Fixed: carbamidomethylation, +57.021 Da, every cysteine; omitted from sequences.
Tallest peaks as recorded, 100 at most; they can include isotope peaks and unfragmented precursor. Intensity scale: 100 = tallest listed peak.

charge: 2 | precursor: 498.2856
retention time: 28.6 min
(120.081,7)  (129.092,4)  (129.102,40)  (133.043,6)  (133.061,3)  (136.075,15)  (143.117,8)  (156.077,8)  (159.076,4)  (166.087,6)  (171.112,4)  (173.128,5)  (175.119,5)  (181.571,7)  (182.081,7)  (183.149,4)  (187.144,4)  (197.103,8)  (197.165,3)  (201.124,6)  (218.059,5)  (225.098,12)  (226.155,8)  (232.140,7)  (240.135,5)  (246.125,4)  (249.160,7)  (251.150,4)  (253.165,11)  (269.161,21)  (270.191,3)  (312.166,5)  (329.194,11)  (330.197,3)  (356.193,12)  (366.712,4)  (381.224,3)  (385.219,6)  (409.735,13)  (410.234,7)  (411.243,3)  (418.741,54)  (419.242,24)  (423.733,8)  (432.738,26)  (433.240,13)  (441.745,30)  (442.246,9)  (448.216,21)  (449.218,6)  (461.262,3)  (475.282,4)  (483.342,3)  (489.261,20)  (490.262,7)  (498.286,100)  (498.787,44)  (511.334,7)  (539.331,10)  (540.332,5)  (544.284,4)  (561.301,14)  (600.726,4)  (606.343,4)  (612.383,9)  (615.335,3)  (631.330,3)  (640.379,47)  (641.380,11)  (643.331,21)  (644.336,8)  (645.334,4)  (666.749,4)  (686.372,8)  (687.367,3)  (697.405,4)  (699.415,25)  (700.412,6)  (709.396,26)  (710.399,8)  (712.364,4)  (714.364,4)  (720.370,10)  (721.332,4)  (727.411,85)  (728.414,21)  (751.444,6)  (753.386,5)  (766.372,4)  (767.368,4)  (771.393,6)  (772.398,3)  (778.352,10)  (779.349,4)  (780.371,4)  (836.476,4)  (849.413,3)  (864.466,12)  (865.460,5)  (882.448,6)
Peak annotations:
y2: 269.16
y3: 356.19
y7^2+: 441.75
b2: 270.19
b4: 511.33
b5: 640.38
b6: 727.41
b7: 864.47
b7^2+: 432.74
y2-H2O: 251.15
b2-NH3: 253.17
b3-NH3: 381.22
b6-H2O: 709.40
b7-H2O^2+: 423.73
a4: 483.34
a5: 612.38
a6: 699.42
a7: 836.48
p^2+: 498.29
b7^2+ M+1: 433.24
y7^2+ M+1: 442.25
p^2+ M+1: 498.79
b5 M+1: 641.38
a6 M+1: 700.41
b6-H2O M+1: 710.40
b6 M+1: 728.41
Rank 1: IRQLESHL, probability 0.99
Mods: none; Molecular formula: C43H74N14O13; Precursor error: +0.7 ppm; Intensity explained: 49%; Bond coverage: 6 of 7; From protein: Peroxisomal membrane protein 11B (PEX11B, O96011); Position in protein: 45-52; Species: Homo sapiens; Measured neutral mass: 994.557 Da; Residues the ladder does not order: Q3-L4

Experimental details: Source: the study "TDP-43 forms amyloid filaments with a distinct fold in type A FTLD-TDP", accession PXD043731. Origin (species): Homo sapiens. Sarkosyl-insoluble, pronase-treated TDP-43 filaments dissolved in HFIP, reduced, alkylated, chymotrypsin-digested, STAGE-tip fractionated; nanoLC C18 (HSS T3) on Orbitrap Eclipse, DDA HCD MS2. The enzyme used for digestion was chymotrypsin. Mass spectrometer: Orbitrap Eclipse. Fragmentation method: HCD.